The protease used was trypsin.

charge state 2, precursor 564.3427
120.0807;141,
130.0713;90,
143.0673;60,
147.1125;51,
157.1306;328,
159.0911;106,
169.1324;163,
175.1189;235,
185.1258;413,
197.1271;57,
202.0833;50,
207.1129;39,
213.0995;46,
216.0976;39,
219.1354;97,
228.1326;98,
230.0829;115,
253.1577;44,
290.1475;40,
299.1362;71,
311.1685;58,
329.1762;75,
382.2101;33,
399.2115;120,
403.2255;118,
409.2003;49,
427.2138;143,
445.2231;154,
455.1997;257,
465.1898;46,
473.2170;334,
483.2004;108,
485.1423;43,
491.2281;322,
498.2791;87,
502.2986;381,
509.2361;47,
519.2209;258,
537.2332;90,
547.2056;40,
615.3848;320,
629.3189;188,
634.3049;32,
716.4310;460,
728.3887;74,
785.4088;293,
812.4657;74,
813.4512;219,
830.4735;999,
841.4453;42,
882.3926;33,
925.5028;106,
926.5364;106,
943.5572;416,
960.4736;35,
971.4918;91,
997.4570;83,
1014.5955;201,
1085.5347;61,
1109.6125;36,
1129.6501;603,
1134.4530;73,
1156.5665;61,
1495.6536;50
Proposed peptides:
* LAINTIVIDR, probability 0.99
PTMs: none; Formula: C50H90N14O15; Mass error: -0.1 ppm; Backbone bonds with an ion: 9 of 9; Precursor neutral mass: 1126.671 Da
Identified fragments:
120.0807;141 <unassigned>,
130.0713;90 <unassigned>,
143.0673;60 <unassigned>,
147.1125;51 <unassigned>,
157.1306;328 <unassigned>,
159.0911;106 <unassigned>,
169.1324;163 <unassigned>,
175.1189;235 <y1>,
185.1258;413 <b2>,
197.1271;57 <unassigned>,
202.0833;50 <unassigned>,
207.1129;39 <unassigned>,
213.0995;46 <unassigned>,
216.0976;39 <internal NT>,
219.1354;97 <unassigned>,
228.1326;98 <internal IN>,
230.0829;115 <unassigned>,
253.1577;44 <unassigned>,
290.1475;40 <y2>,
299.1362;71 <unassigned>,
311.1685;58 <unassigned>,
329.1762;75 <unassigned>,
382.2101;33 <unassigned>,
399.2115;120 <unassigned>,
403.2255;118 <y3>,
409.2003;49 <unassigned>,
427.2138;143 <unassigned>,
445.2231;154 <unassigned>,
455.1997;257 <unassigned>,
465.1898;46 <unassigned>,
473.2170;334 <unassigned>,
483.2004;108 <unassigned>,
485.1423;43 <unassigned>,
491.2281;322 <unassigned>,
498.2791;87 <unassigned>,
502.2986;381 <y4>,
509.2361;47 <unassigned>,
519.2209;258 <unassigned>,
537.2332;90 <unassigned>,
547.2056;40 <unassigned>,
615.3848;320 <y5>,
629.3189;188 <unassigned>,
634.3049;32 <unassigned>,
716.4310;460 <y6>,
728.3887;74 <unassigned>,
785.4088;293 <unassigned>,
812.4657;74 <y7-H2O>,
813.4512;219 <y7-NH3>,
830.4735;999 <y7>,
841.4453;42 <unassigned>,
882.3926;33 <unassigned>,
925.5028;106 <unassigned>,
926.5364;106 <y8-NH3>,
943.5572;416 <y8>,
960.4736;35 <unassigned>,
971.4918;91 <unassigned>,
997.4570;83 <unassigned>,
1014.5955;201 <y9>,
1085.5347;61 <unassigned>,
1109.6125;36 <unassigned>,
1129.6501;603 <unassigned>,
1134.4530;73 <unassigned>,
1156.5665;61 <unassigned>,
1495.6536;50 <unassigned>